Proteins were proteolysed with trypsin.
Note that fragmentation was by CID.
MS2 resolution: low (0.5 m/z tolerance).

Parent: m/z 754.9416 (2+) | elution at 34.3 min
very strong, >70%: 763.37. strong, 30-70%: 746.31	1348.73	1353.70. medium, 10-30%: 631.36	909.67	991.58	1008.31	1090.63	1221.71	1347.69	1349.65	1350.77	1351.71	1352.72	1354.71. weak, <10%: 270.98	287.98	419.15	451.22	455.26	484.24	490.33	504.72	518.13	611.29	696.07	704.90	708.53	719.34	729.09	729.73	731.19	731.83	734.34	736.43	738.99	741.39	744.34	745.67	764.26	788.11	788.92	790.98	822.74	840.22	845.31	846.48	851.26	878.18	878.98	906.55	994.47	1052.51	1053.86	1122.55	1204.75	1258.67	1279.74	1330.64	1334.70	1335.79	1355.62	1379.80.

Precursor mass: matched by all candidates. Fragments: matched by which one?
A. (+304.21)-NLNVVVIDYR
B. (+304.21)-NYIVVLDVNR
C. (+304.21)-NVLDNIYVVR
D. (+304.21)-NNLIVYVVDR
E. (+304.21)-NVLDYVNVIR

Best fit: E
b and y ion matches: 5 for A, 3 for B, 9 for C, 3 for D and 14 for E.

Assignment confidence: 0.99
Peak assignments:
y(2)	287.98
y(6)	763.37
y(8)	991.58
y(9)	1090.63
b(1)	419.15
b(2)	518.13
b(3)	631.36
b(5)	909.67
b(6)	1008.31
b(7)	1122.55
b(8)	1221.71
b(9)	1334.70
y(4)-NH3	484.24
b(8)-NH3	1204.75
a(2)	490.33
y(6) isotope	764.26
b(9) isotope	1335.79